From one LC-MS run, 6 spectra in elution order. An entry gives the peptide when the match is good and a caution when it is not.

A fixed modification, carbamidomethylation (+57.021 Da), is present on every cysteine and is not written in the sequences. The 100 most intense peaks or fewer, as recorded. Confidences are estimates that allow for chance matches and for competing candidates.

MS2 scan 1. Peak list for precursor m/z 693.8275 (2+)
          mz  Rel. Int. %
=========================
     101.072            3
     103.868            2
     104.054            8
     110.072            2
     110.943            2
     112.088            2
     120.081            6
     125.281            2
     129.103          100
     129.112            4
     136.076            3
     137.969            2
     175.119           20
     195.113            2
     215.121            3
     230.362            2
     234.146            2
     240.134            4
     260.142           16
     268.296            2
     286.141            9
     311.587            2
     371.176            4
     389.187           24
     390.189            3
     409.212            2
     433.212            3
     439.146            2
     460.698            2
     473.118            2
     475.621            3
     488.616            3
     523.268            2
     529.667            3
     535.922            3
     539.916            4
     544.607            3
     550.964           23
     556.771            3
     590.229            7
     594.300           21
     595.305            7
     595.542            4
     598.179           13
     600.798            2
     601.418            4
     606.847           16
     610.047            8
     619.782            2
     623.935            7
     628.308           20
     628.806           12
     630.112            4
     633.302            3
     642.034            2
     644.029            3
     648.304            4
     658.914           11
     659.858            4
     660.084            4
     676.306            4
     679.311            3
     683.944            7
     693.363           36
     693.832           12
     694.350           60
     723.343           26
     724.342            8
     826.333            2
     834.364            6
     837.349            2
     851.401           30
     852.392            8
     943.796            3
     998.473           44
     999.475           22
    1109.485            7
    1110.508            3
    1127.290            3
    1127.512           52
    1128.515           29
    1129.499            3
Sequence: MKEFQEANYAR 99%
Molecular formula: C60H91N17O19S
Precursor error: +0.5 ppm
Cleavages seen: 8 of 10
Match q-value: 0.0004
Observed mass: 1385.640 Da
Peak assignments:
* 1127.512 = y9
* 998.473 = y8
* 851.401 = y7
* 1128.515 = y9 13C
* 723.343 = y6
* 389.187 = b3
* 999.475 = y8 13C
* 594.300 = y5
* 175.119 = y1
* 628.308 = y10^2
* 260.142 = b2
* 628.806 = y10^2 13C
* 693.832 = p^2
* 104.054 = M immonium
* 724.342 = y6 13C
* 595.305 = y5 13C
* 120.081 = F immonium
* 371.176 = b3-H2O
* 129.112 = R immonium
* 136.076 = Y immonium
* 390.189 = b3 13C
* 101.072 = Q immonium
* 523.268 = y4
* 112.088 = R-NH3 immonium

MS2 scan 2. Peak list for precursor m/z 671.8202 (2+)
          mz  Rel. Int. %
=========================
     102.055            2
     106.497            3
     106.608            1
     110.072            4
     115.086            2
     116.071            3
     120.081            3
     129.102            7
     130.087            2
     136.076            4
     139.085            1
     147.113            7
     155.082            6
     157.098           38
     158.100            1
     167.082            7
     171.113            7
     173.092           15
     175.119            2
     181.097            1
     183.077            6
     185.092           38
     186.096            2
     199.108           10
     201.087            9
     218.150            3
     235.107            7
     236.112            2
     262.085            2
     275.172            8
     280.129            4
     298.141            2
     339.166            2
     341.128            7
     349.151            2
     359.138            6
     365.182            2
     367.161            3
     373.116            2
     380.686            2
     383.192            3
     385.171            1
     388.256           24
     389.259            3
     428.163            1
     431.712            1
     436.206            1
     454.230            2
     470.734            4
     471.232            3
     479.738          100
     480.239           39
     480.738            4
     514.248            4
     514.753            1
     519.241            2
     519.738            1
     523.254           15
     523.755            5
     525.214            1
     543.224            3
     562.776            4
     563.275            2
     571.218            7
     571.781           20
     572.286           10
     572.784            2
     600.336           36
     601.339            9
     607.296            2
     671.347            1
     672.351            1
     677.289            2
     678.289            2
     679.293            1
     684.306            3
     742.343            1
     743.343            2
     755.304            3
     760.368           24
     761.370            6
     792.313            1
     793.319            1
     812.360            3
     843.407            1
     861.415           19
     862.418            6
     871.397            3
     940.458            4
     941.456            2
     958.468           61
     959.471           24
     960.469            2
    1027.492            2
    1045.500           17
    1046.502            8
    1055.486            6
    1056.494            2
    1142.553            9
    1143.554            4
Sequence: EAPSPTCPDLGAK 99%
Molecular formula: C56H91N15O21S
Precursor error: +1.8 ppm
Cleavages seen: 11 of 12
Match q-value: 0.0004
Observed mass: 1341.626 Da
Peak assignments:
* 479.738 = y9^2
* 958.468 = y9
* 480.239 = y9^2 13C
* 157.098 = int. PS-CO
* 185.092 = int. PS
* 600.336 = y6
* 760.368 = y7
* 388.256 = y4
* 959.471 = y9 13C
* 571.781 = y11^2
* 861.415 = y8
* 1045.500 = y10
* 173.092 = a2
* 523.254 = y10^2
* 199.108 = int. PT
* 572.286 = y11^2 13C
* 1142.553 = y11
* 201.087 = b2
* 601.339 = y6 13C
* 275.172 = y3
* 1046.502 = y10 13C
* 171.113 = int. LG
* 571.218 = int. PTCPD
* 341.128 = int. PTC-H2O
* 147.113 = y1
* 129.102 = y1-H2O
* 167.082 = int. PS-H2O
* 761.370 = y7 13C
* 862.418 = y8 13C
* 183.077 = b2-H2O
* 359.138 = int. PTC
* 523.755 = y10^2 13C
* 1143.554 = y11 13C
* 940.458 = y9-H2O
* 470.734 = y9-H2O^2
* 562.776 = y11-H2O^2
* 514.248 = y10-H2O^2
* 480.738 = y9^2 13C2
* 280.129 = b3-H2O
* 383.192 = int. PSPT
* 367.161 = b4-H2O
* 389.259 = y4 13C
* 218.150 = y2
* 684.306 = int. PTCPDL
* 543.224 = int. PSPTC
* 471.232 = y9-H2O^2 13C
* 130.087 = y1-NH3
* 960.469 = y9 13C2
* 186.096 = int. PS 13C
* 743.343 = y7-NH3
* 572.784 = y11^2 13C2
* 298.141 = b3
* 373.116 = int. CPD
* 607.296 = y12^2
* 563.275 = y11-H2O^2 13C
* 380.686 = y7^2
* 262.085 = int. TC
* 102.055 = a1
* 454.230 = int. PDLGA
* 1027.492 = y10-H2O
* 941.456 = y9-H2O 13C
* 514.753 = y10-H2O^2 13C
* 158.100 = int. PS-CO 13C
* 385.171 = b4
* 843.407 = y8-H2O
* 181.097 = int. PT-H2O

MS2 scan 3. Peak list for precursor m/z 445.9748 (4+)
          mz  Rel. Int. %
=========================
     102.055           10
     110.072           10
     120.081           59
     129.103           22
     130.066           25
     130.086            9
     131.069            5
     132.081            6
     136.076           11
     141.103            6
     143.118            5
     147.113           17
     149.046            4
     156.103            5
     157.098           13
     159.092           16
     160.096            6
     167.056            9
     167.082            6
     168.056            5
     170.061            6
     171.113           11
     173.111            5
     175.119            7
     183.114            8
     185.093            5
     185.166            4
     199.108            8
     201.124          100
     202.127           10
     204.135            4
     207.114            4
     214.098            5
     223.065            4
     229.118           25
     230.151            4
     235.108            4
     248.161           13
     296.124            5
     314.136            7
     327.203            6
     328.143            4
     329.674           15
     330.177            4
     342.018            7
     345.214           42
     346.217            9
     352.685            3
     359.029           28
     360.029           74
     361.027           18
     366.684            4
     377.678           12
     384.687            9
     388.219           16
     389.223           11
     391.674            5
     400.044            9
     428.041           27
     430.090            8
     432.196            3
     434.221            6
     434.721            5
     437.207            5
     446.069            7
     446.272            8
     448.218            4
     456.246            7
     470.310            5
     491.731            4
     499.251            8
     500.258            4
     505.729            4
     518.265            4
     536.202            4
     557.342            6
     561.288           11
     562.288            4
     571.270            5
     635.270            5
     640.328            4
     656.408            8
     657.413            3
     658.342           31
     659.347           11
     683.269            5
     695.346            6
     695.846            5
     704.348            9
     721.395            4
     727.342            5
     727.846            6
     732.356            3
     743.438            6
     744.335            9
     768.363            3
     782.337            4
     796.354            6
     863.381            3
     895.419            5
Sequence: DLVGM[Oxidation]GHHFLPSEPTK 98%
Molecular formula: C79H121N21O24S
Precursor error: +4.9 ppm
Cleavages seen: 9 of 15
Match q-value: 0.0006
Observed mass: 1779.870 Da
Peak assignments:
* 201.124 = a2
* 120.081 = F immonium
* 345.214 = y3
* 658.342 = y6
* 229.118 = b2
* 129.103 = y1-H2O
* 147.113 = y1
* 329.674 = y6^2
* 248.161 = y2
* 561.288 = y5
* 659.347 = y6 13C
* 102.055 = E immonium
* 110.072 = H immonium
* 202.127 = a2 13C
* 346.217 = y3 13C
* 130.086 = y1-NH3
* 456.246 = y4-H2O
* 314.136 = int. PSE
* 727.846 = y13^2 13C
* 327.203 = y3-H2O
* 695.346 = y13-CH4SO^2
* 296.124 = int. PSE-H2O
* 727.342 = y13^2
* 173.111 = y3^2
* 695.846 = y13-CH4SO^2 13C
* 640.328 = y6-H2O
* 330.177 = y6^2 13C
* 562.288 = y5 13C
* 505.729 = b9^2
* 230.151 = y2-H2O
* 863.381 = b8
* 432.196 = b8^2
* 768.363 = y14-NH3^2

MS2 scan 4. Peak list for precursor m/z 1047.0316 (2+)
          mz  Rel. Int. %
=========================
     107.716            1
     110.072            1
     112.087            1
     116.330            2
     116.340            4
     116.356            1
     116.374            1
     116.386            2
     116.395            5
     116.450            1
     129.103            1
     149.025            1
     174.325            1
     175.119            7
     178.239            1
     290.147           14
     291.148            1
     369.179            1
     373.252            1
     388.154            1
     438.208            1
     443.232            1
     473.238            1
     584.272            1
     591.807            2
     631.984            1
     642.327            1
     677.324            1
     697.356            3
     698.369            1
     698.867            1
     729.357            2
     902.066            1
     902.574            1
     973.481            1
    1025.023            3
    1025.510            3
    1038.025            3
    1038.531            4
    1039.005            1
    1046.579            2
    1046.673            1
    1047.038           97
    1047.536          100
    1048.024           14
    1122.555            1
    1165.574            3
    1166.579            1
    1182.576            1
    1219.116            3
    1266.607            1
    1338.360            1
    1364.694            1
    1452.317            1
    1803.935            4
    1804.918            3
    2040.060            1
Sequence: [Gln->pyro-Glu]-QVASSQLLTPAERPGGLDDR 90%
Molecular formula: C88H145N27O32
Precursor error: -3.0 ppm
Cleavages seen: 8 of 19
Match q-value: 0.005
Observed mass: 2092.049 Da
Peak assignments:
* 1047.536 = p^2 13C
* 1047.038 = p^2
* 290.147 = y2
* 175.119 = y1
* 1038.531 = p-H2O^2 13C
* 1803.935 = b18
* 1165.574 = y11-NH3
* 697.356 = b7
* 1038.025 = p-H2O^2
* 729.357 = y7
* 591.807 = y11^2
* 584.272 = b6
* 1266.607 = y12-NH3
* 1166.579 = y11-NH3 13C
* 642.327 = y12^2
* 369.179 = b4
* 291.148 = y2 13C
* 1182.576 = y11
* 438.208 = b5-H2O
* 112.087 = R-NH3 immonium
* 388.154 = y3-NH3

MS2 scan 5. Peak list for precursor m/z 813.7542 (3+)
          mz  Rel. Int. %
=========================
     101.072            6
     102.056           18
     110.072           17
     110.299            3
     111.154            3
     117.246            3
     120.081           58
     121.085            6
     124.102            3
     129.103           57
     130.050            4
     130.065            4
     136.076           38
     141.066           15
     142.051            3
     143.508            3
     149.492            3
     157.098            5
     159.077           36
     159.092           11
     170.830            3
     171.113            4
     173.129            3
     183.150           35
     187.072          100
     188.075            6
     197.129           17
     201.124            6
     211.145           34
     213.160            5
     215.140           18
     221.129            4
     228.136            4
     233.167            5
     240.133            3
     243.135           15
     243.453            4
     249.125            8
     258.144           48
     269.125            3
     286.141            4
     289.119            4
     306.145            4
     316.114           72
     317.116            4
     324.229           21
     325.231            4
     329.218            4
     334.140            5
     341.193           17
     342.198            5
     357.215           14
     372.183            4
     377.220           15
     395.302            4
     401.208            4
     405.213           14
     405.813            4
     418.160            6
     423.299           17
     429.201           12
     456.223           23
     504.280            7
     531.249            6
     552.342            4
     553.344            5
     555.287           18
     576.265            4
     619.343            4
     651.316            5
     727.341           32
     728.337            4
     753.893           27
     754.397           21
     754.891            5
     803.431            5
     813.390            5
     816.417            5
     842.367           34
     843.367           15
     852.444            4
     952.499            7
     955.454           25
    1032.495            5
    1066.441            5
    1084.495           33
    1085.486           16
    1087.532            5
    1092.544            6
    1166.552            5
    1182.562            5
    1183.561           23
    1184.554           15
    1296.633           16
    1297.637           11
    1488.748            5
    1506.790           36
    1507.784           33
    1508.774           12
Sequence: no peptide assigned
Observed mass: 2438.241 Da

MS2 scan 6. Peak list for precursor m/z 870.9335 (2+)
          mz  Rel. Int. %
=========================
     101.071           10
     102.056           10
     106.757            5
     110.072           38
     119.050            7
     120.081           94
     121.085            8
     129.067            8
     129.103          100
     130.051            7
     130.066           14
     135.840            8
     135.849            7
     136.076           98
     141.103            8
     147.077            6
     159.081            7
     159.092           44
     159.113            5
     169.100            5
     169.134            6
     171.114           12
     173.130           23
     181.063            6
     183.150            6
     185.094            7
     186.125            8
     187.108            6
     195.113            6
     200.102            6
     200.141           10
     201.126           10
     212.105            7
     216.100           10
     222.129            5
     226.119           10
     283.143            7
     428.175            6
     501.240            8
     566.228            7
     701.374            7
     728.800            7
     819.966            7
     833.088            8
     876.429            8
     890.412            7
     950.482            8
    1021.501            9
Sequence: no reliable match
Observed mass: 1739.852 Da

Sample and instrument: The analysed material came from Homo sapiens. Sample conditions: strain: K562; genotype: expressing GFP-RING1B; treatment: vehicle (DMSO); extract: GFP-Trap pull-down. Digestion protease: trypsin. Mass spectrometer Q Exactive, fragmentation HCD.